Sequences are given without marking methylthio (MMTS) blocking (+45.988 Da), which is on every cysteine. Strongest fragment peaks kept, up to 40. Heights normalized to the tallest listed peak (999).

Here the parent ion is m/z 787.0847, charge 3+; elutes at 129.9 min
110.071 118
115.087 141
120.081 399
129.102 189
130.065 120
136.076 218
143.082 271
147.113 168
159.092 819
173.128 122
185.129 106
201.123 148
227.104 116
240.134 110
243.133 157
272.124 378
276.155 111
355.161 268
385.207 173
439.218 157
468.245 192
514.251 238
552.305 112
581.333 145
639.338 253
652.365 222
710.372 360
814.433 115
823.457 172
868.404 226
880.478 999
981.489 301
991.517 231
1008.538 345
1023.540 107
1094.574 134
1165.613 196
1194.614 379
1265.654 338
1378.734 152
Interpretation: AAELEPEQLLAWQGLASLYEK
How sure: high
Monoisotopic mass: 2358.2107 Da | Precursor error: +9.1 ppm | Cleavages seen: 17 of 20 | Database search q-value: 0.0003 | Organism: Rattus norvegicus | Order taken from the database: P6-Q8
Peak assignments:
y1	147.11
y2	276.16
y3	439.22
y4	552.31
y5	639.34
y6	710.37
y7	823.46
y8	880.48
y9	1008.54
y10	1194.61
y11	1265.65
y12	1378.73
b2	143.08
b3	272.12
b4	385.21
b5	514.25
b8	868.40
b9	981.49
b10	1094.57
b11	1165.61
y1-H2O	129.10
y9-NH3	991.52
a2	115.09
int SL-CO	173.13
int LA	185.13
int SL	201.12
int EP	227.10
int EL	243.13
int PEQ	355.16
int PEQL	468.25
int PEQLL	581.33
int PEQLLA	652.37
imm Y	136.08
imm W	159.09

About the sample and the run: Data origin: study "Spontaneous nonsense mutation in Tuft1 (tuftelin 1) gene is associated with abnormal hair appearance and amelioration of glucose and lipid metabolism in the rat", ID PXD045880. The sample under study is from Rattus norvegicus. Enzymatic digestion was performed using trypsin. Tandem mass spectra were obtained on Orbitrap Exploris 480 by means of HCD fragmentation.